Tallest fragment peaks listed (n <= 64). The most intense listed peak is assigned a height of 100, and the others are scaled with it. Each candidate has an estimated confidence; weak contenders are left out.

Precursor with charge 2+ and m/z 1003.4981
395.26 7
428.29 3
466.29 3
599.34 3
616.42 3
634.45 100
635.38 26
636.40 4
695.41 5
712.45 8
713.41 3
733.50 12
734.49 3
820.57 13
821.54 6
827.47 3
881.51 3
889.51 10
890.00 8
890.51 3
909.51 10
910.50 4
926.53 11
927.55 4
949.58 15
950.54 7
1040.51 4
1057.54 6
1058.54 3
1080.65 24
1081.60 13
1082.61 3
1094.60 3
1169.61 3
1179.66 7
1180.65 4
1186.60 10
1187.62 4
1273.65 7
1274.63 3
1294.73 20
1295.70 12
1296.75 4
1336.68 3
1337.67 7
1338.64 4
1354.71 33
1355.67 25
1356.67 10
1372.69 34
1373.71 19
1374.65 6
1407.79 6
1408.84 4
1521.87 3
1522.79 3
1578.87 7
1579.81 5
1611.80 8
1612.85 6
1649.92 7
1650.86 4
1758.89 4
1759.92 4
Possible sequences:
- DIQAGNLDVMESVPAAFTK | 0.99
Modifications: none
Elemental formula: C87H140N22O30S
Cleavages seen: 15 of 18
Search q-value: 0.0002
Protein: Extracellular solute-binding protein, family 5 (Blon_0922, B7GQE2)
Protein positions: 258-276
Measured neutral mass: 2004.982 Da
Peak assignments:
395.26 7 y3
428.29 3 b4
466.29 3 y4
599.34 3 b6
616.42 3 y6-H2O
634.45 100 y6
635.38 26 y6 iso1
636.40 4 unassigned
695.41 5 b7-NH3
712.45 8 b7
713.41 3 b7 iso1
733.50 12 y7
734.49 3 y7 iso1
820.57 13 y8
821.54 6 y8 iso1
827.47 3 b8
881.51 3 unassigned
889.51 10 y17 2+
890.00 8 unassigned
890.51 3 unassigned
909.51 10 b9-NH3
910.50 4 b9-NH3 iso1
926.53 11 b9
927.55 4 b9 iso1
949.58 15 y9
950.54 7 y9 iso1
1040.51 4 b10-NH3
1057.54 6 b10
1058.54 3 b10 iso1
1080.65 24 y10
1081.60 13 y10 iso1
1082.61 3 unassigned
1094.60 3 unassigned
1169.61 3 b11-NH3
1179.66 7 y11
1180.65 4 y11 iso1
1186.60 10 b11
1187.62 4 b11 iso1
1273.65 7 b12
1274.63 3 b12 iso1
1294.73 20 y12
1295.70 12 y12 iso1
1296.75 4 unassigned
1336.68 3 unassigned
1337.67 7 unassigned
1338.64 4 unassigned
1354.71 33 b13-H2O
1355.67 25 unassigned
1356.67 10 unassigned
1372.69 34 b13
1373.71 19 b13 iso1
1374.65 6 unassigned
1407.79 6 y13
1408.84 4 y13 iso1
1521.87 3 y14
1522.79 3 b15-H2O
1578.87 7 y15
1579.81 5 y15 iso1
1611.80 8 b16
1612.85 6 b16 iso1
1649.92 7 y16
1650.86 4 y16 iso1
1758.89 4 b17
1759.92 4 unassigned

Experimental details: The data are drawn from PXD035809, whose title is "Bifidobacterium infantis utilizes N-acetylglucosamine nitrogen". The study covers Bifidobacterium longum subsp. infantis and Bifidobacterium longum subsp. infantis ATCC 15697 = JCM 1222 = DSM 20088. Mid-exponential cell pellets, PBS-washed, lysed in SDS and sonicated; S-Trap reduction, alkylation and trypsin digestion; ZipTip C18 cleanup; Easy-nLC 1000 nanoLC on Orbitrap Fusion, label-free, PEAKS search with 15N as a variable modification. Digestion: trypsin. Instrument used: Orbitrap Fusion. Fragment masses are of low resolution, good to about 0.5 m/z.